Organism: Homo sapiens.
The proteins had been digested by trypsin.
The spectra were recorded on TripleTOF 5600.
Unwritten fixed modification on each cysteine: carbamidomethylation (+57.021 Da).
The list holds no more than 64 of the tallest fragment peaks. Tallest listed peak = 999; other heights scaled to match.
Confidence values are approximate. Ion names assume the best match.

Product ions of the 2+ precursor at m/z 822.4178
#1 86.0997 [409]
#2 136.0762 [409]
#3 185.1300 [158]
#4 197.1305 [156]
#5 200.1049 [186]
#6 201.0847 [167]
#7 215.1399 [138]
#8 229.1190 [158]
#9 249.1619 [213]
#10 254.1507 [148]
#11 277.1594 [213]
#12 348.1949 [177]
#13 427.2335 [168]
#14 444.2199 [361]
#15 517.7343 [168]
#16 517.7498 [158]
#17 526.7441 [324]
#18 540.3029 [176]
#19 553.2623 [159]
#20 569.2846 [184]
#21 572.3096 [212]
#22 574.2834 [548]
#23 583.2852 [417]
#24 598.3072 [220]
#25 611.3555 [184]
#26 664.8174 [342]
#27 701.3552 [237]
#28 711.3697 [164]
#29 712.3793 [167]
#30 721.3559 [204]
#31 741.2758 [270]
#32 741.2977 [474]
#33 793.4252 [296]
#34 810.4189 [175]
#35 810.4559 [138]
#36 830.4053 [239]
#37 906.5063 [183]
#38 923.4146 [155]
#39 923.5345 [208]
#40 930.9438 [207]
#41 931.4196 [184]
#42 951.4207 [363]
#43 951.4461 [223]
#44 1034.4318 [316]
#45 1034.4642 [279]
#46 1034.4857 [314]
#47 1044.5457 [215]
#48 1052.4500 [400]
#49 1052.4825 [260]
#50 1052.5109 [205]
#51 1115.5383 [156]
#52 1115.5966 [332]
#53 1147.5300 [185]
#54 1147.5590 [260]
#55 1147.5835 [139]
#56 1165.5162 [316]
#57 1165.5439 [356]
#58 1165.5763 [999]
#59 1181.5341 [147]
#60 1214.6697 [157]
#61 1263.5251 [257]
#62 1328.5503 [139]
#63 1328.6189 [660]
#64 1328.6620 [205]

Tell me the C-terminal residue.
The residue is leucine or isoleucine (L/I).

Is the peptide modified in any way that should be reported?
Nope.

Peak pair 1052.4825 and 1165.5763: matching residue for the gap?
Gap: 113.0938 | Match: leucine or isoleucine (L/I) | Residue mass: 113.0841

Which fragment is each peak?
  136.08 Y immonium
  185.13 b2
  517.73 b10-18^2+
  526.74 b10^2+
  574.28 b11-18^2+
  583.29 b11^2+
  664.82 b12^2+
  721.36 b13^2+
  741.30 b7
  951.45 b9
  1034.46 b10-18
  1052.48 b10
  1147.56 b11-18
  1165.58 b11
  1328.62 b12

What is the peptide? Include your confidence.
ALGSDHCPITLYLAL
Confidence in the match: 99%

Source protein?
DNA repair nuclease/redox regulator APEX1 (APEX1, P27695), residues 304 to 318.

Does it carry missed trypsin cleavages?
Missed sites: 0.